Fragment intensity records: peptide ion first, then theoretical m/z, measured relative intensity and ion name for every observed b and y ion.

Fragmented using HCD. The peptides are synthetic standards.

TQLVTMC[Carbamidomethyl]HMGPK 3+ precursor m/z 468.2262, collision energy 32
[961.405,100] <y8>
[230.114,83] <b2>
[729.317,79] <y6>
[481.206,67] <y8++>
[860.358,46] <y7>
[432.228,46] <y4>
[530.740,41] <y9++>
[569.286,36] <y5>
[147.113,35] <y1>
[486.225,29] <b8++>
[301.187,19] <y3>
[343.198,18] <b3>
[244.166,16] <y2>
[365.162,16] <y6++>
[587.282,15] <y10++>
[430.682,14] <y7++>
[674.354,14] <b6>
[1060.474,7] <y9>
[285.147,6] <y5++>
[543.314,1] <b5>

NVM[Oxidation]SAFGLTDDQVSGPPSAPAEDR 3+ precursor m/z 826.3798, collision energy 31
[470.230,100] <y9++>
[1083.506,73] <y11>
[587.278,52] <y5>
[939.453,47] <y9>
[996.474,36] <y10>
[745.348,22] <y7>
[421.704,22] <y8++>
[361.154,18] <b3>
[666.292,18] <b6>
[836.397,17] <b8>
[175.119,17] <y1>
[214.119,15] <b2>
[290.146,14] <y2>
[519.223,13] <b5>
[658.315,11] <y6>
[1182.575,10] <y12>
[723.313,7] <b7>
[294.143,7] <y5++>
[419.188,5] <y3>
[448.186,4] <b4>
[542.257,4] <y11++>
[1052.472,4] <b10>
[490.226,4] <y4>
[937.445,3] <b9>
[1394.626,3] <b13>
[498.741,2] <y10++>
[1167.499,2] <b11>
[1641.735,2] <y16>
[591.791,1] <y12++>
[373.177,1] <y7++>
[1481.658,1] <b14>

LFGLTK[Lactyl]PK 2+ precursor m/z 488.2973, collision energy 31
[715.435,100] <y6>
[147.113,96] <y1>
[261.160,47] <b2>
[244.166,31] <y2>
[318.181,29] <b3>
[862.503,29] <y7>
[545.329,22] <y4>
[444.282,20] <y3>
[658.413,9] <y5>
[431.265,2] <b4>

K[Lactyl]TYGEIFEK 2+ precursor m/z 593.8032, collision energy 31
[885.435,100] <y7>
[986.483,40] <y8>
[302.171,22] <b2>
[147.113,22] <y1>
[443.221,18] <y7++>
[423.224,18] <y3>
[536.308,17] <y4>
[722.372,16] <y6>
[665.350,13] <y5>
[465.234,8] <b3>
[276.155,7] <y2>
[764.383,6] <b6>
[651.298,6] <b5>
[911.451,1] <b7>

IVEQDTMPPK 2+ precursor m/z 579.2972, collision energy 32
[341.218,100] <y3>
[945.435,52] <y8>
[213.160,33] <b2>
[147.113,31] <y1>
[244.166,16] <y2>
[688.333,13] <y6>
[816.392,10] <y7>
[1044.503,8] <y9>
[573.307,6] <y5>
[522.755,4] <y9++>
[470.261,2] <b4>

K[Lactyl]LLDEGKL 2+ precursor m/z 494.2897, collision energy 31
[674.372,100] <y6>
[314.207,64] <b2>
[561.288,46] <y5>
[260.197,42] <y2>
[317.218,37] <y3>
[787.456,34] <y7>
[427.292,32] <b3>
[446.261,24] <y4>
[542.318,16] <b4>
[132.102,15] <y1>
[728.383,8] <b6>
[671.361,6] <b5>
[856.477,4] <b7>
[336.184,3] <b5++>
[428.742,2] <b7++>
[364.695,1] <b6++>